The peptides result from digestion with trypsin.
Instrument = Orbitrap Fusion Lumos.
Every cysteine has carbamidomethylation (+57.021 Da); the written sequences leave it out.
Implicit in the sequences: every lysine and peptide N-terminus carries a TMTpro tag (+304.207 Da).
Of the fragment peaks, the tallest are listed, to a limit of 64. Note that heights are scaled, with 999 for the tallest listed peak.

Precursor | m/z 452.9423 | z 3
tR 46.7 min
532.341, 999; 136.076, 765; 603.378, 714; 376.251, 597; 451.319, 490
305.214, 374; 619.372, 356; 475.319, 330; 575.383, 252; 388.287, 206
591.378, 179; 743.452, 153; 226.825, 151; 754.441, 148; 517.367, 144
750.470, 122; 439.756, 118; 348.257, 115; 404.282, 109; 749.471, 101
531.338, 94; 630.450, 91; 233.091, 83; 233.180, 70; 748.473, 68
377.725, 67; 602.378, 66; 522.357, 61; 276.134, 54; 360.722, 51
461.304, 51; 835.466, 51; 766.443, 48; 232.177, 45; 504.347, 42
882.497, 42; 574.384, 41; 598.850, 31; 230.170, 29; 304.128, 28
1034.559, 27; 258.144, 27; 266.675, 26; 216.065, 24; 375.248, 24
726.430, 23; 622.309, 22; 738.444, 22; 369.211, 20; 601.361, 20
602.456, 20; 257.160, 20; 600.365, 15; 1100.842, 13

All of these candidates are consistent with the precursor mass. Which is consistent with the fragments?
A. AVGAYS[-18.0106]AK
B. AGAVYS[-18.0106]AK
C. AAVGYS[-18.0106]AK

(A)

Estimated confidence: 90%
Fragment assignments:
Y immonium 136.076
internal YS[-18.0106] 233.091
internal AYS[-18.0106] 304.128
intact tag 305.214
a1 348.257
y4-NH3^2 369.211
b1 376.251
y4^2 377.725
y1 451.319
b2 475.319
a3 504.347
y2 522.357
b3 532.341
a4 575.383
y3 591.378
b4 603.378
a5 738.444
y4 754.441
b5 766.443
b6 835.466
y6 882.497